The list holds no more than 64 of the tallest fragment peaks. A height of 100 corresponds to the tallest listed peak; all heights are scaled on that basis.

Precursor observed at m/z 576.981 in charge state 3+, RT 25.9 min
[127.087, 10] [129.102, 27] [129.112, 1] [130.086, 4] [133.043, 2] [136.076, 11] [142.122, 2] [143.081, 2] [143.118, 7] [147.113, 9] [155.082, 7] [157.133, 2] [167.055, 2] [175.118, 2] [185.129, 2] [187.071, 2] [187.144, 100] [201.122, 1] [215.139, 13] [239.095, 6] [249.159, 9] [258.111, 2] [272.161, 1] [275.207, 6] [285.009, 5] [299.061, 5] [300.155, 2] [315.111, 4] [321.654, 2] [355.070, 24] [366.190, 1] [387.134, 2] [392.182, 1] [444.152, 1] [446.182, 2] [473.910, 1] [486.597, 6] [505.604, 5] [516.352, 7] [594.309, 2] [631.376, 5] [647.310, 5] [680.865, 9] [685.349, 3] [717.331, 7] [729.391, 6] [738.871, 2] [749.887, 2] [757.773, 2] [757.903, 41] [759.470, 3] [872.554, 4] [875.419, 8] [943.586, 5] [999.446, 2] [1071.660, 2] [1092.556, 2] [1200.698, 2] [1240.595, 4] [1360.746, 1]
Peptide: TIGPC[Carbamidomethyl]EQALKDAGLKK
Confidence in the match: secure, 99%
Alternatives: none
PTMs: carbamidomethylation on C5; Chemical formula: C74H129N21O24S; Cleavages seen: 12 of 15; Protein match: Chaperone protein DnaK (dnaK, P20442); Protein's organism: Caulobacter vibrioides; Measured neutral mass: 1727.921 Da; Order not fixed by the main ion series: T1-I2, A12-L14
Fragment annotation: a2 187.144, y14^2 757.903, y1-18 129.102, b2 215.139, int(GP-28) 127.087, y1 147.113, y12^2 680.865, int(GP) 155.082, y5 516.352, y13^2 729.391, y2 275.207, y13^3 486.597, y6 631.376, y9 943.586, y14^3 505.604, int(GPC[Carbamidomethyl]) 315.111, y1-17 130.086, y8 872.554, y7 759.470, int(AL-28) 157.133, y11 1200.698, imm(C(cam)) 133.043, int(AL) 185.129, y10 1071.660, int(DA) 187.071, int(PC[Carbamidomethyl]E) 387.134, int(GPC[Carbamidomethyl]E) 444.152, b3 272.161

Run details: The specimen is from Caulobacter vibrioides. The sample: strain: NA1000 derivative; material: cells; extract: anti-FLAG co-immunoprecipitation after formaldehyde crosslinking. Digestion of the proteins employed trypsin. Acquired on Q Exactive Plus with HCD.